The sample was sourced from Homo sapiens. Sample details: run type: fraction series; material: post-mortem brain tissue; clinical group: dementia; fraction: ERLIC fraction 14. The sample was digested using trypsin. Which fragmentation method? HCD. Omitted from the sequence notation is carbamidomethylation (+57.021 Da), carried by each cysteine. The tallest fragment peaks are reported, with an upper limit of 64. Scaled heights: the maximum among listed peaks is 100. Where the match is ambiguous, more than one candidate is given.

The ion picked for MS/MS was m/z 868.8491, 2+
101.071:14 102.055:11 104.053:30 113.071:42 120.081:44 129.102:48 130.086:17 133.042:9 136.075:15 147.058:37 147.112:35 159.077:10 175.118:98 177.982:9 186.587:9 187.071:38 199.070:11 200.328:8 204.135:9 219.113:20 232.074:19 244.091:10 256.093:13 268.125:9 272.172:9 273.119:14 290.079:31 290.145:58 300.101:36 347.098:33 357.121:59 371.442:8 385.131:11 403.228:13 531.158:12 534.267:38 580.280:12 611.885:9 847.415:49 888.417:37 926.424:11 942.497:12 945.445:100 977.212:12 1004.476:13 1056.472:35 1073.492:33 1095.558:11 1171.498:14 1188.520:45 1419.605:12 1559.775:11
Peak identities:
ion	m/z
y1 +R	175.118
y2 +D	290.145
y3 +I	403.228
y4 +M	534.267
y7 +PQE	888.417
y8 +G	945.445
y9 +Q	1073.492
y10 +D	1188.520
y2-17	273.119
y9-17	1056.472
y10-17	1171.498
Imm-Q	101.071
Imm-E	102.055
Imm-M	104.053
Possible sequences:
* (carb)-EGMGMDQGPQEMIDR, high
Calculated mass: 1735.6964 Da
Error: -7.3 ppm